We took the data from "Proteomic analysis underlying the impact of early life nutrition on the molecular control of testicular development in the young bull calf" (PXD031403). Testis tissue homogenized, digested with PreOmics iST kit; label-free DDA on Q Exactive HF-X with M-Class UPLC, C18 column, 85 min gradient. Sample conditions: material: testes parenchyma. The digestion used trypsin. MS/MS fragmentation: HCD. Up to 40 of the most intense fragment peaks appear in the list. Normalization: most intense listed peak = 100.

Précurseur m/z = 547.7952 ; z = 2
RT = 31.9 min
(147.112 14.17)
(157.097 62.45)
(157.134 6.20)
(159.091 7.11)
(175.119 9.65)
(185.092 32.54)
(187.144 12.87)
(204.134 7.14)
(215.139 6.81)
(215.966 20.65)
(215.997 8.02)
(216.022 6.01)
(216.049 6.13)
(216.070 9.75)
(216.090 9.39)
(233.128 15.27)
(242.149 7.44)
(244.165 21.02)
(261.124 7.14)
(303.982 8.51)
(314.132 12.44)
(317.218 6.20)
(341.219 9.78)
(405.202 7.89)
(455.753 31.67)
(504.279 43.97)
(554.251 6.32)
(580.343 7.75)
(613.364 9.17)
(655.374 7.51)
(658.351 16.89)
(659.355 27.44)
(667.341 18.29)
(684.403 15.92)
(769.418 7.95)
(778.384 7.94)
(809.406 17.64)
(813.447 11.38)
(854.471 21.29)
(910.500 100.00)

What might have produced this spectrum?
1) SPPEAGAQLPK | very strong

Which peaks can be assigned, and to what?
147.11 is y1 | 157.10 is a2 | 185.09 is b2 | 242.15 is int QL | 244.17 is y2 | 455.75 is y9^2+ | 504.28 is y10^2+ | 613.36 is y6 | 684.40 is y7 | 813.45 is y8 | 910.50 is y9

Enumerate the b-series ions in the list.
b2.

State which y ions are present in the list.
y1, y2, y6, y7, y8, y9 and y10.

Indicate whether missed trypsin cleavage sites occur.
No missed cleavages.